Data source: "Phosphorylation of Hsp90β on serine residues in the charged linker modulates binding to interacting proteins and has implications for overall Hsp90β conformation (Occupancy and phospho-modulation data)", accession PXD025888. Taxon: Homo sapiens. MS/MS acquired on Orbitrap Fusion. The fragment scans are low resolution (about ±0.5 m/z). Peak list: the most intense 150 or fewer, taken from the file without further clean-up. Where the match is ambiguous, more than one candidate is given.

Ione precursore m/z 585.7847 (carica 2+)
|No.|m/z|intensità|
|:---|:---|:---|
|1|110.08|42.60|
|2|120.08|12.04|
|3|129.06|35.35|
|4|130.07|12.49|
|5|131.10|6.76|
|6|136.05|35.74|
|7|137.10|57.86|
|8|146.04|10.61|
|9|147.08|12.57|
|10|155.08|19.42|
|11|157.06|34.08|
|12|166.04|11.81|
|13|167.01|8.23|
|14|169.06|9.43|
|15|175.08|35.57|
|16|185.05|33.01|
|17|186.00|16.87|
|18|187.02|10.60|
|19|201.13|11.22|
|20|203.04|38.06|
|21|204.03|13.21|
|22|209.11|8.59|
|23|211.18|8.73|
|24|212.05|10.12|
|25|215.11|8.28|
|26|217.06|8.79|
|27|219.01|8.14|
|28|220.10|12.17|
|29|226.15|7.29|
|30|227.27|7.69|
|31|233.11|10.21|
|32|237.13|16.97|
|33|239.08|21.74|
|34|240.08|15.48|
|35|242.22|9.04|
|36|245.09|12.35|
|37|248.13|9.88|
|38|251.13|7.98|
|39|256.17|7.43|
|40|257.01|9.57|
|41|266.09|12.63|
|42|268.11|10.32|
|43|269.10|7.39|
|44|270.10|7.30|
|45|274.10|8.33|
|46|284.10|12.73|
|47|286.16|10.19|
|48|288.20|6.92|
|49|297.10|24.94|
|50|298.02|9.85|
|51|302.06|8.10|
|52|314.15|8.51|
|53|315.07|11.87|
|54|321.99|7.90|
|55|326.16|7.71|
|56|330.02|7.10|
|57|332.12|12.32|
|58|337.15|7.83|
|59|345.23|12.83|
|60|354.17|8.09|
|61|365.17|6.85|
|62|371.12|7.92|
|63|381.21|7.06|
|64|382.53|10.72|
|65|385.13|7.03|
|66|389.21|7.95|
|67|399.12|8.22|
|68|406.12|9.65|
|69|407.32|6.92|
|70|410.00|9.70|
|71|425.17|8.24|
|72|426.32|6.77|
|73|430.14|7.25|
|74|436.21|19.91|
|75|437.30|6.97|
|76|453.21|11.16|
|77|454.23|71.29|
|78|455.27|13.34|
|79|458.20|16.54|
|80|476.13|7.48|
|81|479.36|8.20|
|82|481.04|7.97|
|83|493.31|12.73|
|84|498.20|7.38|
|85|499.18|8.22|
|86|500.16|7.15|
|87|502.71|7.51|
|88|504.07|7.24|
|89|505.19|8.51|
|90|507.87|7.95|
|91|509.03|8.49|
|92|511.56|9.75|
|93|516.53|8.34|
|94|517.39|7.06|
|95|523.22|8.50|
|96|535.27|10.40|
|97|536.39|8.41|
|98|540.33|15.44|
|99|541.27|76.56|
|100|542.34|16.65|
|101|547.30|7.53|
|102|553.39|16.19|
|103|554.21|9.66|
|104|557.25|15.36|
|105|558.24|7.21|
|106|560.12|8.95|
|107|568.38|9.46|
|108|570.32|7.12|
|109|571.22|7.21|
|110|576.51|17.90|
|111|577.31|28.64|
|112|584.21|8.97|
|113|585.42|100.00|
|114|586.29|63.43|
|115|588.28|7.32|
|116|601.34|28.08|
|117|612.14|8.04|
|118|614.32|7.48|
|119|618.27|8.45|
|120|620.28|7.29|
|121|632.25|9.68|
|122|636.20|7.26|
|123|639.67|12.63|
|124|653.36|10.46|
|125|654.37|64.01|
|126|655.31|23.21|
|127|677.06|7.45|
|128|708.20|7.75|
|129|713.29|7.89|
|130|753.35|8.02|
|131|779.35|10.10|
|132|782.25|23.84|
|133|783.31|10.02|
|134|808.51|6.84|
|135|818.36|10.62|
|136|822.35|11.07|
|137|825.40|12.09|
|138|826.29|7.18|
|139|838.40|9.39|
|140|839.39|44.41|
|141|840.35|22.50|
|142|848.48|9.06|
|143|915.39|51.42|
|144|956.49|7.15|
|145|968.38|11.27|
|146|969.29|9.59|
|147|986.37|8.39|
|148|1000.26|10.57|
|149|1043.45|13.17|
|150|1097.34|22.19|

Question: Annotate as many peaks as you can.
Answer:
y1	185.05
y2	286.16
y4	454.23
y5	541.27
y6	654.37
y7	782.25
y8	839.39
b2	203.04
b3	332.12
b10	986.37
y2-H2O	268.11
y4-H2O	436.21
b4-H2O	371.12
b5-H2O	499.18
a2	175.08
y9 or b10-H2O	968.38
y4 M+1	455.27
y6 M+1	655.31
y7 M+1	783.31
y8 M+1	840.35

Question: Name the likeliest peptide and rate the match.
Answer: SDEGQLSPATR[+10.0083]
Confidence in the match: 99%

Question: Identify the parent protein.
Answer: Plectin (PLEC, Q15149), residues 714 to 724.